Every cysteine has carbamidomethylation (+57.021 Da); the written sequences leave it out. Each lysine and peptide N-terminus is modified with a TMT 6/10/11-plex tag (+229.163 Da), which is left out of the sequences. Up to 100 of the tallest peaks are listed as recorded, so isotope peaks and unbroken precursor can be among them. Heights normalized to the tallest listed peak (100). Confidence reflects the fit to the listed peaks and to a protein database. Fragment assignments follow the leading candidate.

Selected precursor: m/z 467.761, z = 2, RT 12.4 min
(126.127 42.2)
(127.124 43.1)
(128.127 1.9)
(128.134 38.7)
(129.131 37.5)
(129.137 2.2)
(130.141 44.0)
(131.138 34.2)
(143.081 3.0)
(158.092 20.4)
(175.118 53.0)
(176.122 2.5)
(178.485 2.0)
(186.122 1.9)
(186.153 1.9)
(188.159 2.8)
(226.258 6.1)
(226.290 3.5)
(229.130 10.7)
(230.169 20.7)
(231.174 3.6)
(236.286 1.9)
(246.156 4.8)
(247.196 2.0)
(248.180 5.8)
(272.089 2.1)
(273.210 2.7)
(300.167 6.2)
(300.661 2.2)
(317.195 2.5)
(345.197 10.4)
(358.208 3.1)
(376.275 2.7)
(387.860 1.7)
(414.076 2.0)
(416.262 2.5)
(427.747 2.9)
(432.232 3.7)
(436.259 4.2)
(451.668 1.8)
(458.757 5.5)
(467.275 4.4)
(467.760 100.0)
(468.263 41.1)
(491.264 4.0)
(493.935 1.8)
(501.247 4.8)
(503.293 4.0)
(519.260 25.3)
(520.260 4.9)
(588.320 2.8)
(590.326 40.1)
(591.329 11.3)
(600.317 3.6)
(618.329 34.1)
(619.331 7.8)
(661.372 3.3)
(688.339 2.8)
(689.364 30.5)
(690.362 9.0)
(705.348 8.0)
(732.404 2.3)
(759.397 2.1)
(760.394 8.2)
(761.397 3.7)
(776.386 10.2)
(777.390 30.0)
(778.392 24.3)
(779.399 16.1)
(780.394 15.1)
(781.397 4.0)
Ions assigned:
m/z 175.118: y1
m/z 246.156: y2
m/z 317.195: y3
m/z 416.262: y4
m/z 503.293: y5
m/z 590.326: y6
m/z 345.197: b1
m/z 432.232: b2
m/z 519.260: b3
m/z 618.329: b4
m/z 689.364: b5
m/z 760.394: b6
m/z 158.092: y1-NH3
m/z 229.130: y2-NH3
m/z 300.167: y3-NH3
m/z 501.247: b3-H2O
m/z 600.317: b4-H2O
m/z 491.264: a3
m/z 661.372: a5
m/z 732.404: a6
m/z 458.757: precursor-H2O²⁺
m/z 467.760: precursor²⁺
m/z 143.081: internal-AA
m/z 230.169: cleaved tag
m/z 126.127: reporter
m/z 127.124: reporter
m/z 128.127: reporter
m/z 128.134: reporter
m/z 129.131: reporter
m/z 129.137: reporter
m/z 130.141: reporter
m/z 131.138: reporter
m/z 176.122: y1 M+1
m/z 231.174: cleaved tag M+1
m/z 468.263: precursor²⁺ M+1
m/z 520.260: b3 M+1
m/z 591.329: y6 M+1
m/z 619.331: b4 M+1
m/z 690.362: b5 M+1
m/z 761.397: b6 M+1
Sequence: DSSVAAR
Confidence in the match: secure
Modifications: only the fixed ones
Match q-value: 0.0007
Protein: Cleavage and polyadenylation specificity factor subunit 5 (NUDT21, O43809)
Location: 57-63
Taxon: Homo sapiens
Order not fixed by the main ion series: none

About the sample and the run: Taxon: Homo sapiens. The sample: strain: SaOS-2; material: osteosarcoma cells; tmt mix: MST4 overexpression and empty vector control, three replicates each. The proteins had been digested by trypsin. Acquisition details: instrument Orbitrap Fusion, fragmentation HCD.